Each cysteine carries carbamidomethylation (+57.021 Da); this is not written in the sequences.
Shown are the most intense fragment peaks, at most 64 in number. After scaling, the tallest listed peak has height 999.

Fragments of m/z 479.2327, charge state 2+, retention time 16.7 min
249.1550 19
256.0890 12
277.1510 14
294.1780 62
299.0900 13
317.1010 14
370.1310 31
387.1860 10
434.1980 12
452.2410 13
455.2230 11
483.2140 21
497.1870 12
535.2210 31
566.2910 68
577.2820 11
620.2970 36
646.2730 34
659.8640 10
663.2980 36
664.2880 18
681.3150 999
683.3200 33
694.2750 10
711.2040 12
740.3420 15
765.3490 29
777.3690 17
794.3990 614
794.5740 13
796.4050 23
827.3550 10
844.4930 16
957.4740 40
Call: YLDNSAFK
P(correct): 98%
PTMs: none
Formula: C44H64N10O14
Bond coverage: 5 of 7
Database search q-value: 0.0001
Protein: Mitochondrial glyco protein (PDIGIT_LOCUS12127, A0A9W4XSG3)
Location: 93-100
Taxon: Periconia digitata
Measured neutral mass: 956.451 Da
Specificity: one end was not made by the enzyme
Fragment matches:
249.1550 19 a2
256.0890 12 ?
277.1510 14 b2
294.1780 62 y2
299.0900 13 ?
317.1010 14 ?
370.1310 31 ?
387.1860 10 ?
434.1980 12 ?
452.2410 13 y4
455.2230 11 ?
483.2140 21 ?
497.1870 12 ?
535.2210 31 ?
566.2910 68 y5
577.2820 11 ?
620.2970 36 ?
646.2730 34 b6-H2O
659.8640 10 ?
663.2980 36 y6-H2O
664.2880 18 b6
681.3150 999 y6
683.3200 33 ?
694.2750 10 ?
711.2040 12 ?
740.3420 15 ?
765.3490 29 ?
777.3690 17 y7-NH3
794.3990 614 y7
794.5740 13 ?
796.4050 23 ?
827.3550 10 ?
844.4930 16 ?
957.4740 40 ?

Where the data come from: The sample comes from Periconia digitata. Conditions of this sample: strain: Y3 (CNCM I-4278); material: mycelium. Proteins were digested with trypsin. The instrument used was timsTOF Pro.